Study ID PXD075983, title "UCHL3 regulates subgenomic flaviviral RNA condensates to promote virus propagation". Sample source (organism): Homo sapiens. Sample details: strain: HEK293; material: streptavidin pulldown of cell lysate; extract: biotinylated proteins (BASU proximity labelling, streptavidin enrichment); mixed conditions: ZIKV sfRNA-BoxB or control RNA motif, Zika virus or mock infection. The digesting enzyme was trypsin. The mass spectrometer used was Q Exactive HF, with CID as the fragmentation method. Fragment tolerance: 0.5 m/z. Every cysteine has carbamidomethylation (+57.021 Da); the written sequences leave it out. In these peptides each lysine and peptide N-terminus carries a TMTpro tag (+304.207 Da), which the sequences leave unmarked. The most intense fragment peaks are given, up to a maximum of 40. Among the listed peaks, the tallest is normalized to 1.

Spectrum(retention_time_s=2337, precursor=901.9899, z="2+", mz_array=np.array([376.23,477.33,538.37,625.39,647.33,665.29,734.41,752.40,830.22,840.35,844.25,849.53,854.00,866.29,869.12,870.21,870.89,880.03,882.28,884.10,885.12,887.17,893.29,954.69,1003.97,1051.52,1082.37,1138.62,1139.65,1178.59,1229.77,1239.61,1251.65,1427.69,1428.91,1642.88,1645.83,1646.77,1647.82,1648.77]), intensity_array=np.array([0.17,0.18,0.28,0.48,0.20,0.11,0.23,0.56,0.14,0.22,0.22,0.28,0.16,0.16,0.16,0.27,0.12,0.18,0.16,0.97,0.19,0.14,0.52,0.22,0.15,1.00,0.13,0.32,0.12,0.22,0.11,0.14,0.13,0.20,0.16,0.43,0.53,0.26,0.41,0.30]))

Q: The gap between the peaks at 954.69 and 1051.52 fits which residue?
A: That is a gap of 96.83, so it matches proline (P) (residue mass 97.05).

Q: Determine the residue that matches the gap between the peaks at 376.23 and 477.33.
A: With a residue mass of 101.05, threonine (T) matches the gap of 101.10.

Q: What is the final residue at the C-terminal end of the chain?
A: K, that is, lysine.

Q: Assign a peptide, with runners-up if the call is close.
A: ATSTSPNSQSSK
Estimated probability: 99%

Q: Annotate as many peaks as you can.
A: y7 at 1051.52; b5 at 752.40; parent-18^2 at 893.29; y3 at 625.39; y8 at 1138.62; y2 at 538.37; b6 at 849.53; b5-18 at 734.41; b9 at 1178.59; y6 at 954.69; y5 at 840.35; b4-18 at 647.33; y11 at 1427.69; b2 at 477.33; b1 at 376.23; y9 at 1239.61; y8 M+1 at 1139.65; b4 at 665.29

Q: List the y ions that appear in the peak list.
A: y2, y3, y5, y6, y7, y8, y9 and y11.

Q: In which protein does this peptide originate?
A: Protein PRRC2C (PRRC2C, Q9Y520), residues 2690 to 2701.

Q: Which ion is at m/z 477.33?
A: Ion: b2. m/z: 477.33. Corresponds to the first 2 residues (AT), charge 1+.